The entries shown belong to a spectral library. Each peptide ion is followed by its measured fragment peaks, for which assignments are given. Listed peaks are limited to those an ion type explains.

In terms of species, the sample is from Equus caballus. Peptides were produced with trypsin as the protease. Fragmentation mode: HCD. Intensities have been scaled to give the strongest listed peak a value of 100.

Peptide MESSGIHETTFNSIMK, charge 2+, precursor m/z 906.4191
147.113 | 59.1 y1
202.083 | 5.8 int(NS)
214.082 | 14.1 int(SSG-H2O)
232.092 | 5.3 int(SSG)
233.095 | 37.4 a2
249.098 | 5.8 int(HE-H2O)
260.142 | 12.9 y2-H2O
261.090 | 50.6 b2
262.119 | 4.9 int(FN)
267.109 | 20.6 int(HE)
278.153 | 100.0 y2
330.111 | 5.0 b3-H2O
348.122 | 6.9 b3
391.238 | 7.2 y3
474.162 | 6.4 b5-H2O
478.269 | 16.8 y4
592.316 | 5.3 y5
604.294 | 23.2 y10++
714.322 | 13.4 a7
739.385 | 6.3 y6
742.322 | 31.2 b7
840.424 | 5.7 y7
843.367 | 4.8 a8
871.363 | 29.5 b8
941.475 | 26.0 y8
972.410 | 14.3 b9
1055.448 | 13.6 b10-H2O
1070.519 | 27.4 y9
1073.457 | 13.9 b10
1202.513 | 6.8 b11-H2O
1207.578 | 36.1 y10
1220.530 | 12.3 b11
1334.563 | 12.1 b12
1403.584 | 29.8 b13-H2O
1421.603 | 20.3 b13
Conf.: secure, 99%

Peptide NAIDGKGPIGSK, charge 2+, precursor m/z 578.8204
147.113 | 22.0 y1
155.082 | 5.9 int(GP)
158.093 | 100.0 a2
186.088 | 85.7 b2
186.125 | 5.7 int(GK)
234.146 | 7.4 y2
281.161 | 5.5 b3-H2O
282.145 | 9.8 b3-NH3
291.166 | 33.6 y3
299.172 | 19.7 b3
301.150 | 6.6 int(DGK)
372.222 | 4.1 y8++
429.738 | 8.6 y9++
501.302 | 16.7 y5
540.314 | 7.0 y6-H2O
558.326 | 68.1 y6
743.440 | 58.5 y8
840.460 | 21.2 y9-H2O
858.467 | 85.4 y9
953.542 | 5.8 y10-H2O
971.555 | 28.0 y10
Conf.: secure, 99%

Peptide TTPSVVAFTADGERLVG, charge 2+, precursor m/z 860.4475
157.097 | 20.1 y2-H2O
169.097 | 3.6 int(SV-H2O)
171.113 | 4.0 int(VA)
171.149 | 5.8 int(VV-CO)
175.107 | 15.0 y2
185.092 | 46.0 b2-H2O
187.107 | 3.6 int(SV)
199.144 | 9.4 int(VV)
203.102 | 14.9 b2
266.150 | 65.3 int(PSV-H2O)
284.161 | 62.8 int(PSV)
286.177 | 4.5 int(SVV)
383.229 | 26.0 int(PSVV)
444.292 | 13.4 y4
454.267 | 10.9 int(PSVVA)
468.249 | 8.7 b5-H2O
630.358 | 100.0 y6
745.387 | 15.1 y7
816.420 | 26.6 y8
917.467 | 55.6 y9
1064.539 | 71.3 y10
1135.573 | 97.2 y11
1234.645 | 78.8 y12
1333.704 | 17.3 y13
1420.740 | 12.8 y14
1517.800 | 23.8 y15
Conf.: secure, 99%

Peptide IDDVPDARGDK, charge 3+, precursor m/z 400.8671
147.113 | 42.8 y1
185.091 | 6.3 int(PD-CO)
197.129 | 11.2 int(VP)
201.124 | 17.5 a2
203.066 | 18.1 int(DD-CO)
213.087 | 14.5 int(PD)
229.119 | 11.9 b2
231.061 | 35.5 int(DD)
273.654 | 15.8 y5++
284.124 | 6.6 int(PDA)
344.145 | 11.7 b3
370.688 | 10.1 y7-H2O++
379.693 | 59.6 y7++
440.226 | 3.9 int(PDAR)
529.274 | 7.0 y5-NH3
546.300 | 79.1 y5
612.273 | 22.8 int(PDARGD)
661.326 | 25.0 y6
740.365 | 3.5 y7-H2O
758.380 | 100.0 y7
Conf.: secure, 99%